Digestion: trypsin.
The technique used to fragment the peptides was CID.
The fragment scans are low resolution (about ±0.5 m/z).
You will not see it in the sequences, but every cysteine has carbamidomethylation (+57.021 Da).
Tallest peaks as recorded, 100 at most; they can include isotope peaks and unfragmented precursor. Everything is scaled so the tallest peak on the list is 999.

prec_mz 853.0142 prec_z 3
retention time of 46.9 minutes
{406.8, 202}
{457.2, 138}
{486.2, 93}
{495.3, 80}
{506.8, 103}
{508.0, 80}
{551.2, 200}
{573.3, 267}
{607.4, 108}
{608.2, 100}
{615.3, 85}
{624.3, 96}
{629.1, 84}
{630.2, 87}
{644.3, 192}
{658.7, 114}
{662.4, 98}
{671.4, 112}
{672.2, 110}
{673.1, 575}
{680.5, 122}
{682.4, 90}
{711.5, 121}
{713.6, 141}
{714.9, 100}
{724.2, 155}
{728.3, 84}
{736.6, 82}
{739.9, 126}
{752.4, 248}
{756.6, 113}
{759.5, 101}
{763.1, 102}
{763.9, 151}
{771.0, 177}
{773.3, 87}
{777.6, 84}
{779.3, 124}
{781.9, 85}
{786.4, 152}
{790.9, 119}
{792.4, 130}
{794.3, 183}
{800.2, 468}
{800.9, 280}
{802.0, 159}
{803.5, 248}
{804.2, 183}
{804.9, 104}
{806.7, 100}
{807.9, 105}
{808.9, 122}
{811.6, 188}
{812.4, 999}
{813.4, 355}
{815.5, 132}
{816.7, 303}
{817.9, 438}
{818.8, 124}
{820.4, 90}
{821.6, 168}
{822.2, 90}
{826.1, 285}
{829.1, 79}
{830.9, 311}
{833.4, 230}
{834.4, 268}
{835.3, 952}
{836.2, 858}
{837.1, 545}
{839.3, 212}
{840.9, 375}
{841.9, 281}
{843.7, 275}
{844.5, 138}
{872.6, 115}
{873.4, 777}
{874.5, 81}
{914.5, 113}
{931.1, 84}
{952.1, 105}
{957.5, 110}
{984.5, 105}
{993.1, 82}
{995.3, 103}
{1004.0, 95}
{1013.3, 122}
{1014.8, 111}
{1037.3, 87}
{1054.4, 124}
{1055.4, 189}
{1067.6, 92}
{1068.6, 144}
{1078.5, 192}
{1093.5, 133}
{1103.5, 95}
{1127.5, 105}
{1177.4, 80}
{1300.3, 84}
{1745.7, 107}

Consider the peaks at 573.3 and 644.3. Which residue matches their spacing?
The separation is 71.0, consistent with alanine (A) at residue mass 71.0.

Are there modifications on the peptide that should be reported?
Nope.

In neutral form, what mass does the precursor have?
2556.021 Da, found by subtracting 1.00728 from the m/z and multiplying the difference by 3.

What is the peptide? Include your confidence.
MYQGAGADMEGGMDDDTPAASGGAGPK (very high, 99%)

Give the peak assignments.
[(812.4, "y10"), (873.4, "b17(2+)"), (813.4, "y10 iso1"), (816.7, "y18(2+)"), (573.3, "y7"), (752.4, "y17(2+)"), (406.8, "y10(2+)"), (551.2, "b5"), (644.3, "y8"), (794.3, "b8"), (1093.5, "b23(2+) or b11-18"), (1054.4, "b10"), (957.5, "b19(2+)"), (1745.7, "b17 or y19-18"), (1004.0, "y22(2+)"), (486.2, "y6"), (1037.3, "b10-17"), (993.1, "b20(2+)")]

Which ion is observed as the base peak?
m/z 812.4, ion y10, the last 10 residues (PAASGGAGPK), charge 1+.

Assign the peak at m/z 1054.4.
The ion b10 accounts for m/z 1054.4: the first 10 residues (MYQGAGADME), charge 1+.

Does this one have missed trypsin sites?
None were missed.